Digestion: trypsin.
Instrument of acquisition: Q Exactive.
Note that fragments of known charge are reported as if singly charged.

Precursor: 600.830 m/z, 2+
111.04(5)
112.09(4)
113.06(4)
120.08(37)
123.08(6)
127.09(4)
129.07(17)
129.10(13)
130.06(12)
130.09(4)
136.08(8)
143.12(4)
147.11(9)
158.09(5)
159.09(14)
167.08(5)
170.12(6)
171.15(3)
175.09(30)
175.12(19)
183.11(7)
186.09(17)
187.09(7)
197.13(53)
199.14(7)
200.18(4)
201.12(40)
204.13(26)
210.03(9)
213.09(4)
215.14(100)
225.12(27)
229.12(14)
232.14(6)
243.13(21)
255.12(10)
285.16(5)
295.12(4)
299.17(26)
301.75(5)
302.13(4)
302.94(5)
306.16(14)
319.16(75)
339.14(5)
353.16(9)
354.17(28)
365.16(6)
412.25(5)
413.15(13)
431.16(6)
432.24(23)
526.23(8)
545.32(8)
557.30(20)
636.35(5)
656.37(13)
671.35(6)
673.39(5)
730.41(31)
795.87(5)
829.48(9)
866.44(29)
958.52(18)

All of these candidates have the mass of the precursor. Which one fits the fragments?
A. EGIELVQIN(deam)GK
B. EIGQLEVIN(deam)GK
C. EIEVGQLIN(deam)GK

Final answer: C, EIEVGQLIN(deam)GK. The matched b and y ions number 4 for A, 6 for B and 9 for C.

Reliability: 0.99
Peaks accounted for: y(1)-H2O = 129.10; y(1)-NH3 = 130.09; y(1) = 147.11; internal-GQ-CO = 158.09; internal-GQ = 186.09; internal-EV-CO = 201.12; y(2) = 204.13; a(2) = 215.14; b(2)-H2O = 225.12; internal-EV = 229.12; b(2) = 243.13; internal-VGQ = 285.16; internal-GQL = 299.17; y(3)-NH3 = 302.13; y(3) = 319.16; b(3)-H2O = 354.17; internal-GQLI = 412.25; y(4) = 432.24; y(6) = 673.39; y(7) = 730.41; y(8) = 829.48; y(9) = 958.52